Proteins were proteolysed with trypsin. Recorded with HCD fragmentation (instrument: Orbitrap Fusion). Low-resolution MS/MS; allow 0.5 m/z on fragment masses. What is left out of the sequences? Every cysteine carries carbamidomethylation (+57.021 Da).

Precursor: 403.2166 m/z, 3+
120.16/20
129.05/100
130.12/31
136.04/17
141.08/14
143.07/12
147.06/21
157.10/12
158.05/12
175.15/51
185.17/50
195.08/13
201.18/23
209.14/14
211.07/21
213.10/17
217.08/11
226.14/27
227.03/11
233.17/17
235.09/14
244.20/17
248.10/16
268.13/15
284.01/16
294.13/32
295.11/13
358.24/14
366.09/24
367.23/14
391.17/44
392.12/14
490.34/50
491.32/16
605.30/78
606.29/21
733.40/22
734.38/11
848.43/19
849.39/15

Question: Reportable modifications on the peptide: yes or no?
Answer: The answer is no.

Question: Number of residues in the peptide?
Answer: Residue count: 10.

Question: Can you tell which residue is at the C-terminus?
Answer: Arginine (R).

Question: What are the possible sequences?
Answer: VLFDKDVSER (confident)

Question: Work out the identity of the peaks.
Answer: 175.15 [y1]; 391.17 [y3]; 490.34 [y4]; 605.30 [y5]; 733.40 [y6]; 848.43 [y7]; 213.10 [b2]; 157.10 [y1-18]; 358.24 [y6-18(2+)]; 195.08 [b2-18]; 185.17 [a2]; 294.13 [y5-18(2+) or b5-17(2+)]; 120.16 [immonium F]; 392.12 [y3+i]; 491.32 [y4+i]; 606.29 [y5+i]; 734.38 [y6+i]

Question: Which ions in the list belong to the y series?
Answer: y1, y3, y4, y5, y6 and y7.

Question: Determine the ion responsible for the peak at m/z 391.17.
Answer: Assignment for m/z 391.17: y3, i.e. the last 3 residues (SER), charge 1+.

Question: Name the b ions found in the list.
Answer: b2.

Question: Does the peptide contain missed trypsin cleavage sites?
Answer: Missed cleavages: 1; C-terminal to K5.